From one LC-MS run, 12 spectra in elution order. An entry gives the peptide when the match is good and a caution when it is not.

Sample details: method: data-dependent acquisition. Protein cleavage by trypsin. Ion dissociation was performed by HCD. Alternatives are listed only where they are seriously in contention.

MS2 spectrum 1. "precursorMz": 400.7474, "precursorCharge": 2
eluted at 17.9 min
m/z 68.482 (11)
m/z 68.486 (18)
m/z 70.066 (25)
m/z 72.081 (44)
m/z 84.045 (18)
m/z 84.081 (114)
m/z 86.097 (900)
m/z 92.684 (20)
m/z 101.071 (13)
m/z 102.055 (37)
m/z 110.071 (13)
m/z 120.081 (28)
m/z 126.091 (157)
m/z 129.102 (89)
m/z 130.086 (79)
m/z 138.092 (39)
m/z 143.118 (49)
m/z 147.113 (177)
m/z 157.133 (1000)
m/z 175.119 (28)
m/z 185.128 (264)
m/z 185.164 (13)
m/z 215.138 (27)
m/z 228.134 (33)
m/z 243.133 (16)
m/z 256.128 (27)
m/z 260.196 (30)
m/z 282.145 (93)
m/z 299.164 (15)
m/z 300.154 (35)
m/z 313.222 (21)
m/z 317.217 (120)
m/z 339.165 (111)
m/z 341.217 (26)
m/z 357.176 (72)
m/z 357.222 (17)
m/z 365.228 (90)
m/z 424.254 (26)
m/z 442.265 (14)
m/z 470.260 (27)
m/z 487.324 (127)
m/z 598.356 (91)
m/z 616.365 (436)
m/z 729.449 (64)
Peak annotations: 147.113 = y1 +K | 260.196 = y2 +I | 317.217 = y3 +G | 487.324 = y4 +K(ac) | 616.365 = y5 +E | 729.449 = y6 +L | 365.228 = y6^2 | 185.128 = b2 +AL | 129.102 = y1-H2O | 130.086 = y1-NH3 | 598.356 = y5-H2O | 157.133 = a2 | 215.138 = internal LE-CO | 228.134 = internal K(ac)G | 243.133 = internal LE | 282.145 = internal EK(ac)-H2O | 300.154 = internal EK(ac) | 339.165 = internal EK(ac)G-H2O | 341.217 = internal K(ac)GI | 357.176 = internal EK(ac)G | 470.260 = internal LEK(ac)G | 84.045 = immonium E-H2O | 84.081 = immonium K-NH3 | 86.097 = immonium L/I | 102.055 = immonium E | 126.091 = immonium K(ac)-NH3 | 143.118 = immonium K(ac)
Leading candidate: ALEK(ac)GIK (0.90)
Formula: C36H65N9O11 | Residues whose order the peaks leave open: none

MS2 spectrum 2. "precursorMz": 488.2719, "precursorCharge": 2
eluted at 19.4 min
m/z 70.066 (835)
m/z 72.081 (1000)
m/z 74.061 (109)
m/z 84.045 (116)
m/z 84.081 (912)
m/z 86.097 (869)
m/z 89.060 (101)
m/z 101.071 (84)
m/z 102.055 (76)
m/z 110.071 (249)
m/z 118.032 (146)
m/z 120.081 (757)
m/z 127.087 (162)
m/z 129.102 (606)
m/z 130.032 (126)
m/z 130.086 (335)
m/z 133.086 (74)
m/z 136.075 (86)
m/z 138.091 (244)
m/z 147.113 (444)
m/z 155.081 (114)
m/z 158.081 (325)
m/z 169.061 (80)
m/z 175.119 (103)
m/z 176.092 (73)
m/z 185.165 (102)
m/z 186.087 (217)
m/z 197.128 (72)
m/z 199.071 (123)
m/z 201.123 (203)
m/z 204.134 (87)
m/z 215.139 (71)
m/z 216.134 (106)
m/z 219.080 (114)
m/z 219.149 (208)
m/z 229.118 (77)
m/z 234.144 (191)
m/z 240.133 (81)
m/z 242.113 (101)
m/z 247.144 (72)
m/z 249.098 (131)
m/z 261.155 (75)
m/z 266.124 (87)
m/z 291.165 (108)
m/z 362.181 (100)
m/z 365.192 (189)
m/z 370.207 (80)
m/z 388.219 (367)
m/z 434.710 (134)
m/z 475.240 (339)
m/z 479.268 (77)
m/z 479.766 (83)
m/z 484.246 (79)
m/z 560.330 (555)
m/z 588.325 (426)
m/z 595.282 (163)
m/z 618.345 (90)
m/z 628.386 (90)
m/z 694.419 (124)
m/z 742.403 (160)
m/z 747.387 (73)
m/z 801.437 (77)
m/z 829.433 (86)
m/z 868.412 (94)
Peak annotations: 147.113 = y1 +K | 234.144 = y2 +S | 291.165 = y3 +G | 388.219 = y4 +P | 475.240 = b3 +(cam)-RFN | 588.325 = b4 +I | 742.403 = b6 +PG | 829.433 = b7 +S | 129.102 = y1-H2O | 130.086 = y1-NH3 | 216.134 = y2-H2O | 370.207 = y4-H2O | 560.330 = a4 | 801.437 = a7 | 479.268 = prec-H2O^2 | 242.113 = internal PGS | 70.066 = immonium P | 84.081 = immonium K-NH3 | 86.097 = immonium L/I | 120.081 = immonium F | 479.766 = prec-H2O^2+i
Leading candidate: (cam)-RFNIPGSK (0.70)

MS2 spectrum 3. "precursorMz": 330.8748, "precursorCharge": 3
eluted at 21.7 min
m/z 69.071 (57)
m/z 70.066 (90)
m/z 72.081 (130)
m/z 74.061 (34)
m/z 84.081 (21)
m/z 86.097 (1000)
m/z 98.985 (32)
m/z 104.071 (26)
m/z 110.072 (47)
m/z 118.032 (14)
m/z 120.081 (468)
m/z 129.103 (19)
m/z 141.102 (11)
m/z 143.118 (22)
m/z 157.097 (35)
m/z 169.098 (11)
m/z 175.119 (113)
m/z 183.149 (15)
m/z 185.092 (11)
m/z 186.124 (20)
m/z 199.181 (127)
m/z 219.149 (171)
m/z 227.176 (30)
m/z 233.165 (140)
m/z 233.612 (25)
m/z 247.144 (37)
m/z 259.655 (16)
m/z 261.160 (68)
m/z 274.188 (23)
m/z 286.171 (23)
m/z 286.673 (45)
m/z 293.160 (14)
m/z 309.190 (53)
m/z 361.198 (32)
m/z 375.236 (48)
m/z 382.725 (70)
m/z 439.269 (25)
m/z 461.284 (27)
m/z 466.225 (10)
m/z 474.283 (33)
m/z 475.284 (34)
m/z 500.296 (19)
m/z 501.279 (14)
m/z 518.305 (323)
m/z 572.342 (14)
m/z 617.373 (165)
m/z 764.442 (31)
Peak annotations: 175.119 = y1 +R | 461.284 = y3 +TK(cam) | 518.305 = y4 +G | 259.655 = y4^2 | 617.373 = y5 +V | 309.190 = y5^2 | 764.442 = y6 +F | 382.725 = y6^2 | 439.269 = y7^2 +L | 227.176 = b2 +IL | 500.296 = y4-H2O | 501.279 = y4-NH3 | 199.181 = a2 | 129.103 = internal VG-CO | 157.097 = internal VG | 219.149 = internal FV-CO | 233.165 = internal LF-CO | 247.144 = internal FV | 261.160 = internal LF | 72.081 = immonium V | 74.061 = immonium T | 86.097 = immonium L/I | 120.081 = immonium F
Leading candidate: ILFVGTK(cam)R (0.75)

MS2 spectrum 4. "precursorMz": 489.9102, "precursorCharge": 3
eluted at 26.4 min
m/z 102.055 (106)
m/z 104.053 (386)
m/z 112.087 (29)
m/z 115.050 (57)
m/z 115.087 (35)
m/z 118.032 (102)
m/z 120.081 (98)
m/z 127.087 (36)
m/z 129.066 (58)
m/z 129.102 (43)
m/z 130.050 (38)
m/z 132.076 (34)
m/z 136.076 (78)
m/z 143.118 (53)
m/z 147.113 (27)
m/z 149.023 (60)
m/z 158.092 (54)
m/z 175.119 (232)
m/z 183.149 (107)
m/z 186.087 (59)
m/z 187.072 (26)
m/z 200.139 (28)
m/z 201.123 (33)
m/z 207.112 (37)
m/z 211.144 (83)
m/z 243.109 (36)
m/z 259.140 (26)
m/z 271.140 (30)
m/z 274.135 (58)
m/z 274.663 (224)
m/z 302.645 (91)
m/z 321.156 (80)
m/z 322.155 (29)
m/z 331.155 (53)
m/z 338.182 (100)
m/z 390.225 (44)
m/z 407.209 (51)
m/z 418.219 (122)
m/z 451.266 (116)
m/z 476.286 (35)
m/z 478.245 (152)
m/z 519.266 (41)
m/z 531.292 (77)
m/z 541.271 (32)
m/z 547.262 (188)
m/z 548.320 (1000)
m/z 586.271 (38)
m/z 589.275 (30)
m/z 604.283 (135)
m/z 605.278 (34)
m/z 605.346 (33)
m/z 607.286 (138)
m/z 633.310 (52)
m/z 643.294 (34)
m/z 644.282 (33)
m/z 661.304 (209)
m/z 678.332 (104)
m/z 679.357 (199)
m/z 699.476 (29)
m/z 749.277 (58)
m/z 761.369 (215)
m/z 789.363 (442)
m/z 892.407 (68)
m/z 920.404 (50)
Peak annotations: 175.119 = y1 +R | 338.182 = y2 +Y | 451.266 = y3 +L | 548.320 = y4 +P | 274.663 = y4^2 | 679.357 = y5 +M | 418.219 = b3 +(cam)-RGF | 547.262 = b4 +E | 274.135 = b4^2 | 604.283 = b5 +G | 302.645 = b5^2 | 661.304 = b6 +G | 331.155 = b6^2 | 789.363 = b7 +Q | 920.404 = b8 +M | 158.092 = y1-NH3 | 321.156 = y2-NH3 | 531.292 = y4-NH3 | 586.271 = b5-H2O | 643.294 = b6-H2O | 644.282 = b6-NH3 | 322.155 = b6-H2O^2 | 390.225 = a3 | 519.266 = a4 | 633.310 = a6 | 761.369 = a7 | 892.407 = a8 | 115.050 = internal GG | 183.149 = internal PL-CO | 186.087 = internal GQ | 187.072 = internal EG | 211.144 = internal PL | 243.109 = internal GGQ | 102.055 = immonium E | 104.053 = immonium M | 112.087 = immonium R-NH3 | 120.081 = immonium F | 136.076 = immonium Y
Leading candidate: (cam)-RGFEGGQMPLYR (0.65) / (cam)-RGFEGGQMPIYR (0.05)

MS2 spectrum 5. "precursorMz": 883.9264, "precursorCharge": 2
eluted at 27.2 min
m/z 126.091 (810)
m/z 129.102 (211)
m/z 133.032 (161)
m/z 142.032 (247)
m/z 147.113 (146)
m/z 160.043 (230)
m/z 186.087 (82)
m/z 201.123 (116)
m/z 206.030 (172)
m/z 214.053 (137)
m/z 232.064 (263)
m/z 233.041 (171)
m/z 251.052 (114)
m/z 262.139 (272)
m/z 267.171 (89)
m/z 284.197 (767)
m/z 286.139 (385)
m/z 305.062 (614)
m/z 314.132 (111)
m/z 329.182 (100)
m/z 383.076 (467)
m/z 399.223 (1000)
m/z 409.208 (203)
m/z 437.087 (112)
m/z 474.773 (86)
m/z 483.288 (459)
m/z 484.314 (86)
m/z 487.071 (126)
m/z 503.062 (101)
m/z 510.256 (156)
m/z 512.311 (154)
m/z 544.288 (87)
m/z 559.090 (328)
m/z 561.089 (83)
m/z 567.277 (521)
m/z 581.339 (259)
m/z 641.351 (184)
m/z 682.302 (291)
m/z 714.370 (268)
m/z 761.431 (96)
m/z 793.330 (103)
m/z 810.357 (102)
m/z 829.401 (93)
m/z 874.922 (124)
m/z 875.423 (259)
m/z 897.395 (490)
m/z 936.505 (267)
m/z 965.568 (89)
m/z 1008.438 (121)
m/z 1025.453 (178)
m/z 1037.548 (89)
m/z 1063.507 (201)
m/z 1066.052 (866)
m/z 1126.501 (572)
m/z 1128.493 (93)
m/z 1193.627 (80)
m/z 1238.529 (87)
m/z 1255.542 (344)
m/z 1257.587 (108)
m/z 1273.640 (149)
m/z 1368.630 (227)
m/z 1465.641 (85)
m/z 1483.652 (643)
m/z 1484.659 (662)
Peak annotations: 147.113 = y1 +K | 262.139 = y2 +D | 409.208 = y3 +F | 510.256 = y4 +T | 567.277 = y5 +G | 682.302 = y6 +D | 810.357 = y7 +Q | 897.395 = y8 +S | 1025.453 = y9 +Q | 1126.501 = y10 +T | 1255.542 = y11 +E | 1368.630 = y12 +L | 1483.652 = y13 +D | 284.197 = b2 +LK(ac) | 399.223 = b3 +D | 512.311 = b4 +L | 641.351 = b5 +E | 1257.587 = b11 | 129.102 = y1-H2O | 793.330 = y7-NH3 | 1465.641 = y13-H2O | 267.171 = b2-NH3 | 484.314 = a4 | 874.922 = prec-H2O^2 | 286.139 = internal K(ac)D | 126.091 = immonium K(ac)-NH3 | 875.423 = prec-H2O^2+i | 1484.659 = y13+i
Leading candidate: LK(ac)DLETQSQDGTFDK (0.90)
Formula: C75H119N19O30 | Residues whose order the peaks leave open: L1-K2

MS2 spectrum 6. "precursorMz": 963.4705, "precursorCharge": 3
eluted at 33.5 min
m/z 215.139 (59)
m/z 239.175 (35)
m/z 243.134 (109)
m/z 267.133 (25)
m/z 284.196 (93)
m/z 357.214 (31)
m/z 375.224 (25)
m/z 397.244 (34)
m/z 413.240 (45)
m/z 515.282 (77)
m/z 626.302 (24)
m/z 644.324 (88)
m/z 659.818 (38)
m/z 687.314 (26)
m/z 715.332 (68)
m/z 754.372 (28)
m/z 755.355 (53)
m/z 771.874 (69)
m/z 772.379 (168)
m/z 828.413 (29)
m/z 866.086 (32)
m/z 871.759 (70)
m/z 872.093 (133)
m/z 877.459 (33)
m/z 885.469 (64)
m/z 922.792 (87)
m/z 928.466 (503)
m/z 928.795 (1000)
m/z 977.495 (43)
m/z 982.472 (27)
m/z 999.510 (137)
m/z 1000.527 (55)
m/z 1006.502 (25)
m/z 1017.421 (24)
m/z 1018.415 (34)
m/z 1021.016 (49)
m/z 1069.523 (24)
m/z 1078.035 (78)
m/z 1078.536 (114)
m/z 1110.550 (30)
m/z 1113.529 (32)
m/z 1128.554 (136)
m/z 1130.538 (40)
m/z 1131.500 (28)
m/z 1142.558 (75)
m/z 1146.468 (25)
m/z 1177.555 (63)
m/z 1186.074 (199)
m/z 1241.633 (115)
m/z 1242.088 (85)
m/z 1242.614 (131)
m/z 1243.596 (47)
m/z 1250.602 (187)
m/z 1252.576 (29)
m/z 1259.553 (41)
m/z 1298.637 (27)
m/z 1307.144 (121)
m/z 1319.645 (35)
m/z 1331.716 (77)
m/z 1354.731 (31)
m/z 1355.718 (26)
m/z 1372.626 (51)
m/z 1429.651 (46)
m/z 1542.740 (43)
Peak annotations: 375.224 = y3 +EVK | 1130.538 = y19^2 | 284.196 = b3 +AVI | 413.240 = b4 +E | 1429.651 = b13 | 715.332 = b13^2 | 1542.740 = b14 +L | 771.874 = b14^2 | 828.413 = b15^2 +L | 1006.502 = b18^2 +ENL | 357.214 = y3-H2O | 1186.074 = y20-H2O^2
Leading candidate: AVIESENSAERDQLLENLQE(cam)GMEVK (0.20) / AVIESENSAERDQLLENLQEGM(cam)EVK (0.15)

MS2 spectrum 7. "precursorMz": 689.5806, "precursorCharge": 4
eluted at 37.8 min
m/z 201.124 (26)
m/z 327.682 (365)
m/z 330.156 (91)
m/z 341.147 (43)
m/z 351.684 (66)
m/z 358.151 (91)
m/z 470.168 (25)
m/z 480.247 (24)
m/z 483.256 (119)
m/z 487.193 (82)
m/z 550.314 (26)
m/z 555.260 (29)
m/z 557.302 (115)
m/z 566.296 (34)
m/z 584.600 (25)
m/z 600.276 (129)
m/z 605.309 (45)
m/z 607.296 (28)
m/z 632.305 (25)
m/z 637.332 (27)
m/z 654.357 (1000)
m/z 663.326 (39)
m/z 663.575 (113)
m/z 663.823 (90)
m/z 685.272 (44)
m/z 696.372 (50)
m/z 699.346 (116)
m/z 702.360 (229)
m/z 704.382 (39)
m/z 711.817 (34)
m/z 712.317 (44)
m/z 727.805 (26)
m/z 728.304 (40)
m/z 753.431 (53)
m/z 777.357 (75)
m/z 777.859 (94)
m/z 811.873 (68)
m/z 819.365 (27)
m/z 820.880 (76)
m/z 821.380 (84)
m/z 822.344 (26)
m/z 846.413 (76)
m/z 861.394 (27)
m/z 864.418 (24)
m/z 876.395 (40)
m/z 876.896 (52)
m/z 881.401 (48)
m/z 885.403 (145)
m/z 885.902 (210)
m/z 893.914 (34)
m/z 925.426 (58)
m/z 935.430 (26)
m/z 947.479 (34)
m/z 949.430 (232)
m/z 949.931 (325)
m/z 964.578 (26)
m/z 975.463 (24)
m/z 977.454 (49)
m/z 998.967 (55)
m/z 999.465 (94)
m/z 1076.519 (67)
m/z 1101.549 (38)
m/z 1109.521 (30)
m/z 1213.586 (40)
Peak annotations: 881.401 = y8 | 1109.521 = b20^2
Leading candidate: FSHSEGLDLYLAPDSEILETVSGEM(ox) (0.45)

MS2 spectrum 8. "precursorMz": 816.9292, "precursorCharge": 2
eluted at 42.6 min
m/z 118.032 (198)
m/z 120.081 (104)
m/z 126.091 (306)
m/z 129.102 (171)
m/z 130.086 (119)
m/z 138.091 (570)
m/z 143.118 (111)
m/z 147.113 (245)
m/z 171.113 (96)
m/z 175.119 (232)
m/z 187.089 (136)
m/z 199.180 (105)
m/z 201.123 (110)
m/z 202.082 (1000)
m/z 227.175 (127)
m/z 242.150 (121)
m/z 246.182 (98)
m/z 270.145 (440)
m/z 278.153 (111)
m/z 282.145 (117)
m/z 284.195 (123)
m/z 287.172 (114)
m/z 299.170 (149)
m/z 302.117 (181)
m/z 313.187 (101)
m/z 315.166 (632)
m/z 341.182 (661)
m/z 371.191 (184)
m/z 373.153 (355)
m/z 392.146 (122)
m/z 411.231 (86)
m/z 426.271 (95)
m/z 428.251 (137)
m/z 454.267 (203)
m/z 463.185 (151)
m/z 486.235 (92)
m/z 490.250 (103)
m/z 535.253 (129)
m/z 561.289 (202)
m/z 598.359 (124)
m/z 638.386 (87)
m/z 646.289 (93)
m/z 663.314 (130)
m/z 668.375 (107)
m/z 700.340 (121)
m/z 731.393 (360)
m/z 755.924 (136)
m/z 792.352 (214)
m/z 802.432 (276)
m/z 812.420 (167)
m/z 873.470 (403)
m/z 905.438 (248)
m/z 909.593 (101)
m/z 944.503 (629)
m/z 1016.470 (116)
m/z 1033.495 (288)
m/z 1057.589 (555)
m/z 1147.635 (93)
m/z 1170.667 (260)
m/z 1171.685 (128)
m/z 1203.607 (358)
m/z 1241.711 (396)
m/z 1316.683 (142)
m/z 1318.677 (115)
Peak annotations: 147.113 = y1 +K | 278.153 = y2 +M | 535.253 = y4 +EQ | 663.314 = y5 +Q | 792.352 = y6 +E | 905.438 = y7 +L | 1033.495 = y8 +Q | 1203.607 = y9 +K(ac) | 1316.683 = y10 +I | 202.082 = b2 +SN | 315.166 = b3 +I | 428.251 = b4 +I | 598.359 = b5 +K(ac) | 129.102 = y1-H2O | 130.086 = y1-NH3 | 646.289 = y5-NH3 | 1016.470 = y8-NH3 | 287.172 = a3 | 371.191 = internal QLE | 126.091 = immonium K(ac)-NH3 | 143.118 = immonium K(ac)
Leading candidate: SNIIK(ac)QLEQEQMK selected as M+2 (0.90) / SNIIK(ac)QIEQEQMK selected as M+2 (0.10)
Formula: C69H119N19O24S | Residues whose order the peaks leave open: S1-N2, E10-Q11

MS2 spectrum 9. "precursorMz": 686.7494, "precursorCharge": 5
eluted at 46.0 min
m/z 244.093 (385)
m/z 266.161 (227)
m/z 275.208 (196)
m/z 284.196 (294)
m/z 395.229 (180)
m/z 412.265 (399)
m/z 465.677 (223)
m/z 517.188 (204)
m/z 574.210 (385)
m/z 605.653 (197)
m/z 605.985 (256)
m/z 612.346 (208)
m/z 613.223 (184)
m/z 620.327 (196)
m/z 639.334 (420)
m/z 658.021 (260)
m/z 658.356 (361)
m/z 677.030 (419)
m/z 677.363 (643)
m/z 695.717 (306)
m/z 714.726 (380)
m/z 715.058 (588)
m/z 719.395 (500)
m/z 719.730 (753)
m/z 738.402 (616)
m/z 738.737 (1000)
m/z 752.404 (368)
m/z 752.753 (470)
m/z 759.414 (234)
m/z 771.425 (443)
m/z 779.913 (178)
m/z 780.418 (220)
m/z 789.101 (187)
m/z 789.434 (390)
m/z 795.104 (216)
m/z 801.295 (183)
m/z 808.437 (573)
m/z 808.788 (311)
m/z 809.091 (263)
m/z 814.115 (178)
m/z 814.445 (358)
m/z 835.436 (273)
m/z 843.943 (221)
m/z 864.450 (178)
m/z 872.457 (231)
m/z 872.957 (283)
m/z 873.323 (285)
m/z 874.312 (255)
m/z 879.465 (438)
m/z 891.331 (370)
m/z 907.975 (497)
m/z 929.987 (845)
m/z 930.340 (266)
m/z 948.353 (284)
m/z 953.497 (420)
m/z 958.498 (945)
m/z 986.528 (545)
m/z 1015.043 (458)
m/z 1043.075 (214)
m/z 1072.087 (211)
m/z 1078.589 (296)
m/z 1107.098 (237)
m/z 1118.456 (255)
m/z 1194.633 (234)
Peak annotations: 275.208 = y2 +KK | 412.265 = y3 +H | 612.346 = y5 +AE | 759.414 = y6 +F | 953.497 = y8 +GH | 1194.633 = y10 +LQ | 779.913 = y13^2 +INH | 843.943 = y14^2 +Q | 879.465 = y15^2 +A | 929.987 = y16^2 +T | 620.327 = y16^3 | 986.528 = y17^2 +L | 658.021 = y17^3 | 1043.075 = y18^2 +L | 695.717 = y18^3 | 1078.589 = y19^2 +A | 719.395 = y19^3 | 795.104 = y21^3 +QV | 244.093 = b2 +(cam)-DA | 574.210 = b5 +NDT | 948.353 = b9 | 835.436 = y14-NH3^2 | 613.223 = b6-H2O | 801.295 = b8-H2O | 930.340 = b9-H2O | 284.196 = internal VAL | 658.356 = y17^3+i | 719.730 = y19^3+i | 780.418 = y13^2+i
Leading candidate: (cam)-DANDTGSTEVQVALLTAQINHLQGHFAEHKK (0.45) / D(cam)ANDTGSTEVQVALLTAQINHLQGHFAEHKK (0.10)

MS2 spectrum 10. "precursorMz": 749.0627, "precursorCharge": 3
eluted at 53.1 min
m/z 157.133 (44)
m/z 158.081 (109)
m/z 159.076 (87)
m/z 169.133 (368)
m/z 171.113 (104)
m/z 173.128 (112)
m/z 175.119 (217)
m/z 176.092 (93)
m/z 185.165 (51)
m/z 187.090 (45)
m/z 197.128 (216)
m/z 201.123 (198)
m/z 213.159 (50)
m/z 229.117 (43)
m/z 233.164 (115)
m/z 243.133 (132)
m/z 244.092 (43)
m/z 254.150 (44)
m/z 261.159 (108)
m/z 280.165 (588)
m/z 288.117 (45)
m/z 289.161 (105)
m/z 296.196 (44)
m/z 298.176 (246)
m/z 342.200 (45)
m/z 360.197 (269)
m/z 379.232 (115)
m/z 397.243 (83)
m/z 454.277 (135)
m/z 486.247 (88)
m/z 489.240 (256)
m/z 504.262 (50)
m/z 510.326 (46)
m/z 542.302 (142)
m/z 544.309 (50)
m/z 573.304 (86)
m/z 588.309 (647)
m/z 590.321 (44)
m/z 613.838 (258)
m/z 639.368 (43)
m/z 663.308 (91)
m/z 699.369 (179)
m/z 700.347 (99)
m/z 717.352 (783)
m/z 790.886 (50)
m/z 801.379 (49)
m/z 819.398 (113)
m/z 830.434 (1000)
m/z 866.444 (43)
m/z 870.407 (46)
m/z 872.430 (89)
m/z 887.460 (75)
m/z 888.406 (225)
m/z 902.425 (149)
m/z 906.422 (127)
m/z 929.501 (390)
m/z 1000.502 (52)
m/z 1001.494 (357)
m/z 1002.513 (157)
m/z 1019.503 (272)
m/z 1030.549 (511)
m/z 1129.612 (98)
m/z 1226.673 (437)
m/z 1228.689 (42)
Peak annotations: 175.119 = y1 +R | 289.161 = y2 +N | 360.197 = y3 +A | 489.240 = y4 +E | 588.309 = y5 +V | 717.352 = y6 +E | 830.434 = y7 +I | 929.501 = y8 +V | 1030.549 = y9 +T | 1129.612 = y10 +V | 1226.673 = y11 +P | 613.838 = y11^2 | 261.159 = b2 +IF | 906.422 = b8 | 1019.503 = b9 +I | 801.379 = b7-H2O | 888.406 = b8-H2O | 1001.494 = b9-H2O | 233.164 = a2 | 169.133 = internal PV-CO | 173.128 = internal SI-CO | 185.165 = internal VI-CO | 197.128 = internal PV | 201.123 = internal SI | 213.159 = internal VI | 229.117 = internal EV | 243.133 = internal IE | 280.165 = internal SIP-H2O | 288.117 = internal TE(cam) | 298.176 = internal SIP | 342.200 = internal VIE | 397.243 = internal VSIP | 510.326 = internal PVTVI | 639.368 = internal PVTVIE
Leading candidate: IFTE(cam)DGVSIPVTVIEVEANR (0.35) / IFTED(cam)GVSIPVTVIEVEANR (0.30) / (cam)-IFTEDGVSIPVTVIEVEANR (0.05)

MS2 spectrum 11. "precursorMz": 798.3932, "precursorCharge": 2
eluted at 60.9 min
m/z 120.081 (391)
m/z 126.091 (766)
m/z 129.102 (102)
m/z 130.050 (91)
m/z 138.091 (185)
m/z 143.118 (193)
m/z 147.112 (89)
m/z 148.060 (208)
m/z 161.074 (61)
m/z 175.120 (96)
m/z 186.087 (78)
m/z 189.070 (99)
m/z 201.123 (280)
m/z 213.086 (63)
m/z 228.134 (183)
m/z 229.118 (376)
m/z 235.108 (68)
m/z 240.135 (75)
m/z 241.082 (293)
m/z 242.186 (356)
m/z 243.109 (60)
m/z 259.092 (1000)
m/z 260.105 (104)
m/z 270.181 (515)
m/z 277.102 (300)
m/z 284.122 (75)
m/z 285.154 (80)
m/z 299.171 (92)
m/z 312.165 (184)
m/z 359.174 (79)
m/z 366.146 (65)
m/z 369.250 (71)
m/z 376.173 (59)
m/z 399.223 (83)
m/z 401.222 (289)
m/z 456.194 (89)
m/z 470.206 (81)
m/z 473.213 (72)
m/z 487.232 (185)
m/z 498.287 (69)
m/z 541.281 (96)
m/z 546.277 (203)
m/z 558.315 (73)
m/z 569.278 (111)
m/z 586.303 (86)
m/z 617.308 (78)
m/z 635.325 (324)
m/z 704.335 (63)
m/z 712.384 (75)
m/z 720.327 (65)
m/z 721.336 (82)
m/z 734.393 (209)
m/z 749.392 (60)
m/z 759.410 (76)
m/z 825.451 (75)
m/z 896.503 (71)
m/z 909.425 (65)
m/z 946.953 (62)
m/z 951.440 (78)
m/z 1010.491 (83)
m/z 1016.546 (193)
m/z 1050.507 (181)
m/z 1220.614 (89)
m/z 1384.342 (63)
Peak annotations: 148.060 = y1 +E | 277.102 = y2 +E | 376.173 = y3 +V | 546.277 = y4 +K(ac) | 1010.491 = y8 | 189.070 = b2 +GM | 487.232 = b5 +INA | 586.303 = b6 +V | 951.440 = b9 +SFM | 1050.507 = b10 +V | 1220.614 = b11 +K(ac) | 130.050 = y1-H2O | 259.092 = y2-H2O | 470.206 = b5-NH3 | 569.278 = b6-NH3 | 161.074 = a2 | 285.154 = internal NAV | 299.171 = internal INA | 359.174 = internal MIN | 366.146 = internal SFM | 369.250 = internal VK(ac)V | 399.223 = internal K(ac)VE | 401.222 = internal MVK(ac) | 498.287 = internal VK(ac)VE | 120.081 = immonium F | 126.091 = immonium K(ac)-NH3 | 143.118 = immonium K(ac)
Leading candidate: GMINAVSFMVK(ac)VEE (0.90)
Formula: C70H114N16O22S2 | Residues whose order the peaks leave open: G1-M2, I3-A5, S7-M9

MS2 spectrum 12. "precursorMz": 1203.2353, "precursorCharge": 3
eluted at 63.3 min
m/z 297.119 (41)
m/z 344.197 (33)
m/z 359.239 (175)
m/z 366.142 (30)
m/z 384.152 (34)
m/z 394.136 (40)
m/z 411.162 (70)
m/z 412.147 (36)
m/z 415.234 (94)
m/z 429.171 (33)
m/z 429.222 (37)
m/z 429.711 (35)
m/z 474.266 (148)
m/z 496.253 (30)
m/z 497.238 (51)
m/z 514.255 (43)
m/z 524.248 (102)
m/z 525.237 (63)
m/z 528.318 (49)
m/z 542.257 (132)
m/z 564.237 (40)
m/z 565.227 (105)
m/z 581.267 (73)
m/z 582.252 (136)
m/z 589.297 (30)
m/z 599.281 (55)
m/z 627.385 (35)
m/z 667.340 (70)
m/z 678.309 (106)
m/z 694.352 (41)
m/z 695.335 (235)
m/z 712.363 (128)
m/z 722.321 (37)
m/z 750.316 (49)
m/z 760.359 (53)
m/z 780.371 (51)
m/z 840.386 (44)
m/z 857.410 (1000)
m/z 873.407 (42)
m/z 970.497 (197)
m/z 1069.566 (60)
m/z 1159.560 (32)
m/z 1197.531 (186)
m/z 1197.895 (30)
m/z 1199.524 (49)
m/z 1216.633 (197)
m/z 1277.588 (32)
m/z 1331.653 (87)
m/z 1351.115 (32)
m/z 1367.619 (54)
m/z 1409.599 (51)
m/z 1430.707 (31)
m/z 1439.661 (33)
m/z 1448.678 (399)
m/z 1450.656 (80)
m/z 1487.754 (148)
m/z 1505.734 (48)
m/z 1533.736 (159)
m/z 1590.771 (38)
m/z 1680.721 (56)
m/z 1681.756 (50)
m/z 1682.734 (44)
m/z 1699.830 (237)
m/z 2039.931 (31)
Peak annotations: 359.239 = y3 +AIR | 474.266 = y4 +D | 589.297 = y5 +D | 760.359 = y7 +GN | 857.410 = y8 +P | 970.497 = y9 +I | 1069.566 = y10 +V | 1216.633 = y11 +F | 1331.653 = y12 +D | 1430.707 = y13 +V | 1487.754 = y14 +G | 1699.830 = y16 +PD | 1448.678 = y27^2 | 1533.736 = y29^2 +GI | 429.171 = b4 | 542.257 = b5 +L | 599.281 = b6 +G | 712.363 = b7 +I | 840.386 = y8-NH3 | 1439.661 = y27-H2O^2 | 297.119 = b3-H2O | 411.162 = b4-H2O | 412.147 = b4-NH3 | 524.248 = b5-H2O | 525.237 = b5-NH3 | 581.267 = b6-H2O | 582.252 = b6-NH3 | 694.352 = b7-H2O | 695.335 = b7-NH3 | 344.197 = internal PVF | 384.152 = internal PGND | 415.234 = internal PVFA | 528.318 = internal PVFAI | 627.385 = internal PVFAIV
Leading candidate: EANNLGIPVFAIVDTNSDPDGVDFVIPGNDDAIR + a calcium ion in place of two protons (+37.947 Da) (site open) (0.40)